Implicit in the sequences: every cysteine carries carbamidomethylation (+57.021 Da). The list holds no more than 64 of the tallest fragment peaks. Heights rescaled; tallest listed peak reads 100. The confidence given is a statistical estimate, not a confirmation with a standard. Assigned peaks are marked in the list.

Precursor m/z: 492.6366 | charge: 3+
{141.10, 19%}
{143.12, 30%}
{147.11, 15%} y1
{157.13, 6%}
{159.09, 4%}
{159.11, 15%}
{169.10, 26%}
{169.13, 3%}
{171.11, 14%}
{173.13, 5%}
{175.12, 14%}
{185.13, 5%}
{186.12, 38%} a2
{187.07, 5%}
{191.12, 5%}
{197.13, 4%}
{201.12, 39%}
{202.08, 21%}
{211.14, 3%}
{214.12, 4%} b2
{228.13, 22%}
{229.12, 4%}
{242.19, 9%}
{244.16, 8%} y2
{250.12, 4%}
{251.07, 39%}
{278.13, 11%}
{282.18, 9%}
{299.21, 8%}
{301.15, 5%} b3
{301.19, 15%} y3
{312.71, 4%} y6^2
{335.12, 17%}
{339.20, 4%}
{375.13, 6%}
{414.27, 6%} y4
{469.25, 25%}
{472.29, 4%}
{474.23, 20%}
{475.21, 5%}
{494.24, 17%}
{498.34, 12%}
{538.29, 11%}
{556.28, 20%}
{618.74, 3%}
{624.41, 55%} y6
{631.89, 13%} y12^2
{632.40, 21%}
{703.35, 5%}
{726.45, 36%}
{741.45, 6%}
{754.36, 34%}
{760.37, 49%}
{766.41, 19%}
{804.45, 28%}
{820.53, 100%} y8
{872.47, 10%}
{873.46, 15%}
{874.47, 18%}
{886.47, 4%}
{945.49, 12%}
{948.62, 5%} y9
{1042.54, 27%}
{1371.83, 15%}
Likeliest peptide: NVSNLKPVPLIGPK [99%]
Formula: C68H118N18O18
Backbone bonds with an ion: 9 of 13
Protein match: Saccharopine dehydrogenase-like oxidoreductase (SCCPDH, Q8NBX0)

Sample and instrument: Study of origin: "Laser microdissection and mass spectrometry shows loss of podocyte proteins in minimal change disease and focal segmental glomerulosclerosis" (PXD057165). Sample organism: Homo sapiens. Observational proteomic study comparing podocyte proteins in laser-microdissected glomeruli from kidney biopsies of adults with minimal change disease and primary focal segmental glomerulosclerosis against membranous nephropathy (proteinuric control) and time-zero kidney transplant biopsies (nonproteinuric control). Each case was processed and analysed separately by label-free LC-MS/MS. FFPE kidney sections on PEN slides, deparaffinized; glomeruli laser-microdissected; proteins extracted by heating at 98°C in Tris/zwittergent, reduced with TCEP, alkylated with iodoacetamide, digested with trypsin/LysC; label-free LC-MS/MS on Q Exactive. Sample conditions: material: kidney glomeruli (laser-microdissected, FFPE biopsy); clinical group: control (time zero kidney transplant). Enzyme: trypsin. For these measurements the instrument was Q Exactive.